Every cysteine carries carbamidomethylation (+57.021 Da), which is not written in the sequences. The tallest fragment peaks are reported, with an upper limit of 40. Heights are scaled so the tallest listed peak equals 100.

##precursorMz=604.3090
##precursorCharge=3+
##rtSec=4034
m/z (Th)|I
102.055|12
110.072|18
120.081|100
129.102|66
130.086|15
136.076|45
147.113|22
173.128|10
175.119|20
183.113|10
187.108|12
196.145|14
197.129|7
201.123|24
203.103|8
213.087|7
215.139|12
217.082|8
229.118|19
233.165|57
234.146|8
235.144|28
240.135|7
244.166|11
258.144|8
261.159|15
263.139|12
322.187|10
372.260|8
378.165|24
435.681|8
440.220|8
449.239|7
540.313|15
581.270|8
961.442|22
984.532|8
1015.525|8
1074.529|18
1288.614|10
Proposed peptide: FIYVDVLSEDEEKPK
How sure: 99%
Modified residues: none
Monoisotopic mass: 1809.9036 Da
Intensity explained: 73%
Bonds covered: 7 of 14
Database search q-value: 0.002
Source protein: SAM and SH3 domain-containing protein 1 (SASH1, O94885)
Species: Homo sapiens
Ion assignments: imm. E (102.055) | imm. F (120.081) | y1-H2O (129.102) | y1-NH3 (130.086) | imm. Y (136.076) | y1 (147.113) | LS-CO internal (173.128) | LS-H2O internal (183.113) | LS internal (201.123) | SE internal (217.082) | a2 (233.165) | YV-CO internal (235.144) | EK-H2O internal (240.135) | y2 (244.166) | EK internal (258.144) | b2 (261.159) | YV internal (263.139) | y3 (372.260) | YVD internal (378.165) | y8 (961.442) | y9 (1074.529) | y11 (1288.614)

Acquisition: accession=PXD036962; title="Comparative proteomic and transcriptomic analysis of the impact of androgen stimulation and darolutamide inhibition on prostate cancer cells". This one is from Homo sapiens. Sample details: strain: VCaP; material: prostate cancer cell line. Enzyme used for proteolysis: trypsin. Instrument: Q Exactive Plus; fragmentation: HCD.